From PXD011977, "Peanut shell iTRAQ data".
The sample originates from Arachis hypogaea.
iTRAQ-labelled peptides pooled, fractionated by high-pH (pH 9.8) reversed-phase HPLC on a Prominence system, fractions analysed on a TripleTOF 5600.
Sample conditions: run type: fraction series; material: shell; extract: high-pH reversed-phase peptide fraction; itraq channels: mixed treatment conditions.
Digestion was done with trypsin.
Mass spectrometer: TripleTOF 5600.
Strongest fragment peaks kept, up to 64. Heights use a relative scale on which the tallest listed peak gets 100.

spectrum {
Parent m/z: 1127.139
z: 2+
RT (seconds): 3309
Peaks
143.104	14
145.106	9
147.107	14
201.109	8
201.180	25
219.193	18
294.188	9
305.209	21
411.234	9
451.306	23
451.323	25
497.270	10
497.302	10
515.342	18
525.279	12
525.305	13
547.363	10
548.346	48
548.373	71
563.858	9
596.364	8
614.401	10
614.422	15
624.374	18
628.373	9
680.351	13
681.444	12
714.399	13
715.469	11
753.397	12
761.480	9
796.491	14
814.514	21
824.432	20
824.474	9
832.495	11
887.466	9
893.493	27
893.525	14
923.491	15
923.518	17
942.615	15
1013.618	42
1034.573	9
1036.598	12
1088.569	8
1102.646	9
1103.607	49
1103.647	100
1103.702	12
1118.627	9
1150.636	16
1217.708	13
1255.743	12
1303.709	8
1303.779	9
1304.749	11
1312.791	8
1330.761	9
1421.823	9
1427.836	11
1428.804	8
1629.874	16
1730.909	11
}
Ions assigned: 451.323 y1 +K[iTRAQ8plex], 548.373 y2 +P, 761.480 y4 +NV, 1217.708 y9, 525.305 b2 +[iTRAQ8plex]-GY, 624.374 b3 +V, 753.397 b4 +E, 824.432 b5 +A, 923.518 b6 +V, 1036.598 b7 +L, 1150.636 b8 +N, 1312.791 y10-H2O, 497.302 a2, 596.364 a3, 1118.627 prec-NH3²⁺
Suggested sequence: [iTRAQ8plex]-GYVEAVLNSLAANVPK[iTRAQ8plex] (99%)
PTMs: an iTRAQ 8-plex tag on the N-terminus and an iTRAQ 8-plex tag on K16; Molecular formula: C88[13C]14H169N25[15N]2O29; Intensity explained: 25%; Bonds covered: 10 of 15